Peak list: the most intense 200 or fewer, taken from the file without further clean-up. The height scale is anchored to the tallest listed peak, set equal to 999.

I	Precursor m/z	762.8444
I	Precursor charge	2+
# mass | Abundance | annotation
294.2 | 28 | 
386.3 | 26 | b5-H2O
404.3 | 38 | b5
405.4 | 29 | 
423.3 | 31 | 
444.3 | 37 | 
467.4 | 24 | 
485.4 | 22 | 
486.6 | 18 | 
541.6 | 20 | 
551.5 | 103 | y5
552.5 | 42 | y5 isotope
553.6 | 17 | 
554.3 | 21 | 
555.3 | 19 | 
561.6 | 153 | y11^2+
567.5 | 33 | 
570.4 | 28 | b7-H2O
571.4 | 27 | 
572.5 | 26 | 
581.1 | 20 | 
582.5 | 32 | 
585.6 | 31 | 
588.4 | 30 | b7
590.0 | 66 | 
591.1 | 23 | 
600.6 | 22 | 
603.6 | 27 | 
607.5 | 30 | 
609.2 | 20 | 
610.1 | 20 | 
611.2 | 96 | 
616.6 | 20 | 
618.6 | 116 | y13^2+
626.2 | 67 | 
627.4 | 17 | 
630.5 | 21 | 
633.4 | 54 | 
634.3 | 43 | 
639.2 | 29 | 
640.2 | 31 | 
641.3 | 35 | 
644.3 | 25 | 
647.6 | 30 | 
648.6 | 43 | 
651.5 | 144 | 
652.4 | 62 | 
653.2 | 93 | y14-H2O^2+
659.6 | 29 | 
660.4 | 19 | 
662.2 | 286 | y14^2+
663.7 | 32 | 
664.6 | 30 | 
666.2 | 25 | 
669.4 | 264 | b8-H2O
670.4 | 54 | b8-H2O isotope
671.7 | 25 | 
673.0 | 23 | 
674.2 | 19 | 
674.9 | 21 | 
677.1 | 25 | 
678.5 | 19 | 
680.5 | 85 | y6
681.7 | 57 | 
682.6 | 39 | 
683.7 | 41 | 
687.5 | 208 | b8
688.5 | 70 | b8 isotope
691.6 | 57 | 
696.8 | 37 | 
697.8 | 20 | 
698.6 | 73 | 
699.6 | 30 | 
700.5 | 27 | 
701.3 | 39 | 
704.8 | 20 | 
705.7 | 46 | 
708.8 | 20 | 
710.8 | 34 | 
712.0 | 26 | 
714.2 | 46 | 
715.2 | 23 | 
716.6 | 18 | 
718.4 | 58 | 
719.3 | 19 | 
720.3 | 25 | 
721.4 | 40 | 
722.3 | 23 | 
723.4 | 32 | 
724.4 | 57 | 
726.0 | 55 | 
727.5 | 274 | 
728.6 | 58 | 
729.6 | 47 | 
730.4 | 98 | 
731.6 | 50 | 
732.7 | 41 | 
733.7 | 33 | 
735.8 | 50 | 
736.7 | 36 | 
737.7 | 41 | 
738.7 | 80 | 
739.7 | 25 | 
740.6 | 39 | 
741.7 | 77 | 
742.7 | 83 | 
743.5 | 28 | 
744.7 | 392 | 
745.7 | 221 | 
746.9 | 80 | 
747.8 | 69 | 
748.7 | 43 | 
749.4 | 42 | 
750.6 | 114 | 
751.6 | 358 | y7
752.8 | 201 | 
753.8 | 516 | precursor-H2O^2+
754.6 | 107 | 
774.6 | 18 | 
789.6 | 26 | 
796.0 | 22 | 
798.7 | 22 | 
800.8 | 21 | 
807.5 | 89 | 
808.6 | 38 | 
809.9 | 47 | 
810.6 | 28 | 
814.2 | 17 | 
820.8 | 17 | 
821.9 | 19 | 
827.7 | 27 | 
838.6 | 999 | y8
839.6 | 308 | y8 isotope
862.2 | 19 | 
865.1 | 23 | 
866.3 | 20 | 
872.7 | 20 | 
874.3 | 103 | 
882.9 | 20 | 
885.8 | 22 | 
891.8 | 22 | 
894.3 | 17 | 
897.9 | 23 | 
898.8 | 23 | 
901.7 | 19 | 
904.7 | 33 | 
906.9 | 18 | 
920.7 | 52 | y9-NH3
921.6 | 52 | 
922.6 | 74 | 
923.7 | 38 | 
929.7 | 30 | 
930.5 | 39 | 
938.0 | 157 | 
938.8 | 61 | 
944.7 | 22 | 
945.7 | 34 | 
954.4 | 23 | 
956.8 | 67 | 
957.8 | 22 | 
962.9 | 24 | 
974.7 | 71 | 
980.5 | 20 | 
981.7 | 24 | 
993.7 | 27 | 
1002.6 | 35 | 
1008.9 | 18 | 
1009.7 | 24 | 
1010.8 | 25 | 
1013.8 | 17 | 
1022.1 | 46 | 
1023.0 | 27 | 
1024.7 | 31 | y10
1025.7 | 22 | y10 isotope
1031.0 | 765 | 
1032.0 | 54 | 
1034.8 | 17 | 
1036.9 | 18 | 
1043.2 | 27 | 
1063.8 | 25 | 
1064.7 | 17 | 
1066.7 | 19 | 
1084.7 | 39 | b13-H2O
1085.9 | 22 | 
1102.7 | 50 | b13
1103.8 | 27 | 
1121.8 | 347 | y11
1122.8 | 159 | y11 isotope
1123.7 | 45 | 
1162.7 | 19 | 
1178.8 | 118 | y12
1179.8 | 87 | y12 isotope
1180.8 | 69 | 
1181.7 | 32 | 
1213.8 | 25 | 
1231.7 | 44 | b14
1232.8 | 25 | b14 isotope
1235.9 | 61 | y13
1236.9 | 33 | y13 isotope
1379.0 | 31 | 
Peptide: DSSGGPSVSAEGAEFK (confidence 0.99)
Modified residues: none
Error: +0.2 ppm
Share of listed intensity explained: 38%
Bonds covered: 12 of 15
Protein: Peptide-methionine (R)-S-oxide reductase (SELMODRAFT_424211, D8SP61)
Location: 9-24
Order not shown by the fragments: D1-S2, G12-A13, F15-K16

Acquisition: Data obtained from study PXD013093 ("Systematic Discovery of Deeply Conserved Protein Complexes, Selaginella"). Material from Selaginella moellendorffii was analysed. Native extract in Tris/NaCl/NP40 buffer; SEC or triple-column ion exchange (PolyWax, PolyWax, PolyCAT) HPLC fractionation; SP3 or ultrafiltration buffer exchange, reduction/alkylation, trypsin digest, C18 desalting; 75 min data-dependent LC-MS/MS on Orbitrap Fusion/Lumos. Digest: trypsin. Tandem mass spectra were obtained on Orbitrap Fusion Lumos. Fragments were measured at unit resolution, so match them within 0.5 m/z.